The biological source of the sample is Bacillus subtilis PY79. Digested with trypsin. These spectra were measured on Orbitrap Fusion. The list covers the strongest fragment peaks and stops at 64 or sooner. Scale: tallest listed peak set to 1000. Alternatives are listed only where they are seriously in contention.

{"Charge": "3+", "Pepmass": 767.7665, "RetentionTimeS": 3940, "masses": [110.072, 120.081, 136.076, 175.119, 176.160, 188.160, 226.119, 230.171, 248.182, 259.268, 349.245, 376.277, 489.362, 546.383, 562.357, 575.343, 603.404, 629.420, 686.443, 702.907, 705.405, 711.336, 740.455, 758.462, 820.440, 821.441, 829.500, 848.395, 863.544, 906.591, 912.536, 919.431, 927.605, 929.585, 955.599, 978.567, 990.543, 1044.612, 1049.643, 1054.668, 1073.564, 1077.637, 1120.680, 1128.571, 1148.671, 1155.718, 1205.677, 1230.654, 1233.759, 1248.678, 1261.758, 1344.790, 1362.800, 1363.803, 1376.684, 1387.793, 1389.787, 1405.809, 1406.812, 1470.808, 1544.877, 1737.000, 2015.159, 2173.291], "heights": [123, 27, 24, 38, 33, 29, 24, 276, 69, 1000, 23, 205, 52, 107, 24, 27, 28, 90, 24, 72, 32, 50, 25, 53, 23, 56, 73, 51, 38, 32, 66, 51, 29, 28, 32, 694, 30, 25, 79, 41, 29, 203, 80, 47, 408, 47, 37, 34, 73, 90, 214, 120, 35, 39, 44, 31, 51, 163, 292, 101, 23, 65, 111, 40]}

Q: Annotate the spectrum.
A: 376.28 y1 | 489.36 y2 | 546.38 y3 | 863.54 b3 | 978.57 b4 | 1077.64 b5 | 1148.67 b6 | 1261.76 b7 | 629.42 y4-CH4SO | 758.46 y5-CH4SO | 829.50 y6-CH4SO | 1344.79 b8-CH4SO | 1544.88 b10-CH4SO | 349.25 a1 | 1049.64 a5 | 1120.68 a6 | 1233.76 a7 | 120.08 imm. F | 230.17 intact tag

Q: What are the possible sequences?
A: (tmt)-FK(tmt)EDVALM(ox)AEM(ox)GLK(tmt)
Assignment confidence: 99%

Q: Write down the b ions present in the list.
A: b3, b4, b5, b6 and b7.

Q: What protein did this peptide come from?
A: Aryl-phospho-beta-D-glucosidase BglC (bglC, P42403), residues 64 to 77.

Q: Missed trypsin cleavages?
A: Cleavage did not occur after K2; the total is 1.

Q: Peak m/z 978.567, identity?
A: The ion b4 accounts for m/z 978.567: the first 4 residues (FKED), charge 1+.